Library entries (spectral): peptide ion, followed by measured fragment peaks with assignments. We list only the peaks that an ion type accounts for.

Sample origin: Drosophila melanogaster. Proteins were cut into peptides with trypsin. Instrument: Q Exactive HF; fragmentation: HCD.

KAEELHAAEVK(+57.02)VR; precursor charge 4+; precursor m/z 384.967
110.072 100 Imm-H
115.087 9 internal-AA-CO
143.082 14 internal-AA
173.092 44 internal-AE-CO
175.119 45 y1
183.112 5 b2-NH3
201.087 29 internal-AE
209.103 24 internal-HA
223.153 5 internal-LH-CO
251.151 13 internal-LH
259.094 5 internal-EE
274.188 79 y2
279.690 39 y4++
322.853 6 y8+++
330.129 6 internal-AEE
346.173 17 b6-NH3++
354.688 17 b6++
380.711 8 parent-NH3++++
381.692 9 b7-NH3++
390.208 7 b7++
417.214 7 b8-NH3++
441.199 18 b4-NH3
459.304 62 y3
481.736 16 b9-NH3++
483.777 37 y8++
558.372 22 y4
604.837 6 y10++
660.360 5 y11-H2O++
687.416 28 y5
758.452 33 y6
829.494 35 y7
966.558 5 y8
Confidence in the match: 90%

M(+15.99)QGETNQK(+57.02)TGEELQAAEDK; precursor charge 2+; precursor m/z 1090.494
262.140 60 y2
276.101 35 b2
333.122 8 b3
373.171 35 y3-H2O
391.180 37 y3
462.156 10 b4
462.223 74 y4
533.256 99 y5
563.214 11 b5
644.287 14 y6-NH3
661.320 44 y6
677.261 9 b6
774.397 38 y7
809.391 8 y14++
903.444 23 y8
924.425 7 y16++
926.429 9 b8-CH4SO
952.944 24 y17++
953.446 41 y17++ iso1
1032.486 8 y9
1073.489 11 b9-H2O
1081.485 7 parent-H2O++
1081.974 23 parent-NH3++
1190.557 100 y11
1277.550 11 b11
1342.587 9 b12-CH4SO
1375.664 39 y12
1486.702 10 y13-NH3
1629.731 7 b14-H2O
1718.804 30 y15
Confidence in the match: 90%

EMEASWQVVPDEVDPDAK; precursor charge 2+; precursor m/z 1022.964
147.113 11 y1
218.150 30 y2
261.089 10 b2
372.123 14 b3-H2O
430.230 73 y4
545.259 14 y5
556.224 22 internal-PDEVD
773.373 12 y7
985.448 100 y9
1084.519 39 y10
1183.587 23 y11
1294.621 19 y12-NH3
1311.654 9 y12
Confidence in the match: 99%